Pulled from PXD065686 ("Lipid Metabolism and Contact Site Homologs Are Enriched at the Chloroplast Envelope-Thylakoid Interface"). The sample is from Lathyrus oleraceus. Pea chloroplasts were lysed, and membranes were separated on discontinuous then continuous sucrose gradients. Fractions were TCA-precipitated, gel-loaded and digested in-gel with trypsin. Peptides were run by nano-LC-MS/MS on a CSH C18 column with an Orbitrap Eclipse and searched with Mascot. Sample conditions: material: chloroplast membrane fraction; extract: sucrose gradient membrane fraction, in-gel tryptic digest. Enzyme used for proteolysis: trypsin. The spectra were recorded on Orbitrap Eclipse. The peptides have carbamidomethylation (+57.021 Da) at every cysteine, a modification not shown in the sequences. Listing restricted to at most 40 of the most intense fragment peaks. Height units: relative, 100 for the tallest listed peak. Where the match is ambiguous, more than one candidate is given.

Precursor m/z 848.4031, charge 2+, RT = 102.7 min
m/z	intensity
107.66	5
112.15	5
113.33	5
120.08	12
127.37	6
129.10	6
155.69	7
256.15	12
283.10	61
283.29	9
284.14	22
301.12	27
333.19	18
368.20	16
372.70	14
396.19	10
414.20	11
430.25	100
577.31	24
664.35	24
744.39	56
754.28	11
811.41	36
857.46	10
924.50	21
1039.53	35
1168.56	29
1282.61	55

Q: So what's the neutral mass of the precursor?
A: With 1.00728 as the proton mass, (m/z − 1.00728) × 2 = 1694.792 Da.

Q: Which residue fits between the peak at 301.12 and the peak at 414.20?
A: A difference of 113.08 is observed; it matches leucine or isoleucine (L/I), residue mass 113.08.

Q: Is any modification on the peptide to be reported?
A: No, none.

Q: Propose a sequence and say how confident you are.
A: EGNLNEDIFSFPWK
How sure: 0.99

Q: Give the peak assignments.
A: y2 333.19, y3 430.25, y4 577.31, y5 664.35, y6 811.41, y7 924.50, y8 1039.53, y9 1168.56, y10 1282.61, b3 301.12, b4 414.20, y1-H2O 129.10, b3-H2O 283.10, b4-H2O 396.19, internal PW-CO 256.15, internal PW 284.14, imm F 120.08

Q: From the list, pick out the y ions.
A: y2, y3, y4, y5, y6, y7, y8, y9 and y10.